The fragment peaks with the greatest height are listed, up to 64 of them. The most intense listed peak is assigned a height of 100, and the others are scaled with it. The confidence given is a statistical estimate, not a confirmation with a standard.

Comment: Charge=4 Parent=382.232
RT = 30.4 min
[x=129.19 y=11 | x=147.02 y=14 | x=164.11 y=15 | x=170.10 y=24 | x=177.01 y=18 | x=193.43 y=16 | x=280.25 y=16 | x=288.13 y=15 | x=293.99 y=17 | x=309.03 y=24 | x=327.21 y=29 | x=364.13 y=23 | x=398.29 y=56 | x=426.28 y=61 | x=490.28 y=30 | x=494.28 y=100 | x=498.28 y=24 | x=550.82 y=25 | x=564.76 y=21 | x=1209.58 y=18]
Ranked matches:
1. RVAVLGGNRIPFAR: strong, 90%
Monoisotopic mass: 1524.9001 Da | Share of listed intensity explained: 57% | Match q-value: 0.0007 | From protein: 3-ketoacyl-CoA thiolase (MSMEG_0373, A0QPE8) | Species: Mycolicibacterium smegmatis | Neutral mass: 1524.899 Da
Assigned peaks:
  164.11 b3^2
  327.21 b3
  398.29 a4
  426.28 b4
  490.28 y4
  494.28 y9^2
  550.82 y10^2

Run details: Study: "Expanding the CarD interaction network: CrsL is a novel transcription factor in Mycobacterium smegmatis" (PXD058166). The analysed material came from Mycolicibacterium smegmatis. The digestion used trypsin. Fragmentation by HCD; spectra measured on Orbitrap Fusion Lumos.